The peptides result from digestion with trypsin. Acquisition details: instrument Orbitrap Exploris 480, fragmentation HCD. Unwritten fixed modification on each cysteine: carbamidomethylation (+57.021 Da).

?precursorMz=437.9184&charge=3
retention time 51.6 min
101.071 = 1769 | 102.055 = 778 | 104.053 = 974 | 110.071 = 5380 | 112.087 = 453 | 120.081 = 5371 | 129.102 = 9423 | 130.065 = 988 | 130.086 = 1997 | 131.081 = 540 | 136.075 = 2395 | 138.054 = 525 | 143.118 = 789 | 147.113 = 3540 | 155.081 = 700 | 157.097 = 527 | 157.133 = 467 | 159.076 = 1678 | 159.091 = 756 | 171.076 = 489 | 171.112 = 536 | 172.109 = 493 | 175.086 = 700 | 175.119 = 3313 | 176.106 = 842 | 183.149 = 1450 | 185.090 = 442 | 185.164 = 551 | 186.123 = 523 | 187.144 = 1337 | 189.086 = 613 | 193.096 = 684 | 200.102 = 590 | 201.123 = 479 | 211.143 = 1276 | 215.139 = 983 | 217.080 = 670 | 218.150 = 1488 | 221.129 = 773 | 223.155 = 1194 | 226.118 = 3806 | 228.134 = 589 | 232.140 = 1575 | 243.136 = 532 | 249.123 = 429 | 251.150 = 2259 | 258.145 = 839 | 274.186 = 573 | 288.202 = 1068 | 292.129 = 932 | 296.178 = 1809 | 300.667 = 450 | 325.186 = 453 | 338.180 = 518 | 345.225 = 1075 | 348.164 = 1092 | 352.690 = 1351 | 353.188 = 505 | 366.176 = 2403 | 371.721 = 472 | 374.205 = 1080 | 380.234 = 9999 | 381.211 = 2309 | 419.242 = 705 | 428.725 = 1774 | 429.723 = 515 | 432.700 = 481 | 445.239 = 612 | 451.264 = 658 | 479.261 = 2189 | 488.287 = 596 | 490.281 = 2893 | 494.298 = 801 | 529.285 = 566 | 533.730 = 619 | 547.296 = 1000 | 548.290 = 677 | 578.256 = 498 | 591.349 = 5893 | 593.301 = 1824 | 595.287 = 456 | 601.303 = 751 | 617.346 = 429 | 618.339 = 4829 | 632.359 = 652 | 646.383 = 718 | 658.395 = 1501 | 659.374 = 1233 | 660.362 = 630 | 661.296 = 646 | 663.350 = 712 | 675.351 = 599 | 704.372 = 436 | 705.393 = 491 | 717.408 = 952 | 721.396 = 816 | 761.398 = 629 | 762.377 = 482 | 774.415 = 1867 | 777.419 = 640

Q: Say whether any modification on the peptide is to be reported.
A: None.

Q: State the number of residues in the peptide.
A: 11 residues in total.

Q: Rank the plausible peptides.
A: HLDLNKPIYAK - 0.99

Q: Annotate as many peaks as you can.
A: [(147.113, "y1"), (218.150, "y2"), (381.211, "y3"), (494.298, "y4"), (591.349, "y5"), (296.178, "y5++"), (251.150, "b2"), (366.176, "b3"), (479.261, "b4"), (593.301, "b5"), (721.396, "b6"), (129.102, "y1-H2O"), (130.086, "y1-NH3"), (201.123, "y2-NH3"), (348.164, "b3-H2O"), (704.372, "b6-NH3"), (352.690, "b6-NH3++"), (223.155, "a2"), (338.180, "a3"), (451.264, "a4"), (374.205, "internal-PIY"), (110.071, "imm. H"), (136.075, "imm. Y")]